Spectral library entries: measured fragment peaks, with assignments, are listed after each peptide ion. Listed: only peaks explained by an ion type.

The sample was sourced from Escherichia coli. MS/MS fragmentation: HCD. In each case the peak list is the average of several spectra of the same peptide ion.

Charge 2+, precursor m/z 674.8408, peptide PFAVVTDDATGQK
101.0713 <31> = imm. Q
120.0810 <150> = imm. F
129.1024 <138> = y1-H2O
130.0864 <45> = y1-NH3
143.1179 <52> = int(AV-CO)
147.1128 <108> = y1
171.1127 <45> = int(AV)
217.1335 <999> = a2
219.1127 <95> = int(FA)
245.1284 <781> = b2
258.1446 <38> = y2-NH3
316.1653 <967> = b3
318.1809 <43> = int(FAV)
332.1925 <143> = y3
387.2388 <238> = a4
415.2337 <297> = b4
433.2402 <135> = y4
504.2774 <147> = y5
514.3021 <41> = b5
619.3039 <96> = y6
734.3304 <102> = y7
835.3783 <392> = y8
934.4465 <455> = y9
1033.5157 <218> = y10
1104.5527 <344> = y11
1251.6179 <85> = y12
ID confidence: confident

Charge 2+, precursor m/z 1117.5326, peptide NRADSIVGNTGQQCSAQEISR
158.0927 <130> = y1-NH3
175.1189 <611> = y1
245.1249 <79> = y2-NH3
254.1250 <373> = b2-NH3
262.1507 <107> = y2
271.1521 <364> = b2
325.1622 <94> = b3-NH3
342.1890 <89> = b3
358.2078 <70> = y3-NH3
375.2359 <282> = y3
440.1890 <105> = b4-NH3
457.2161 <999> = b4
544.2476 <122> = b5
629.3394 <73> = a6
657.3316 <216> = b6
711.3198 <66> = y13 2+
728.4031 <102> = a7
756.4017 <290> = b7
790.4036 <74> = y7
927.4589 <83> = b9
1108.5292 <111> = precursor-H2O 2+
1109.0215 <751> = precursor-NH3 2+
1213.5925 <83> = b12
1461.6398 <95> = y14-NH3
1478.6636 <132> = y14
1777.8480 <290> = y17
ID confidence: confident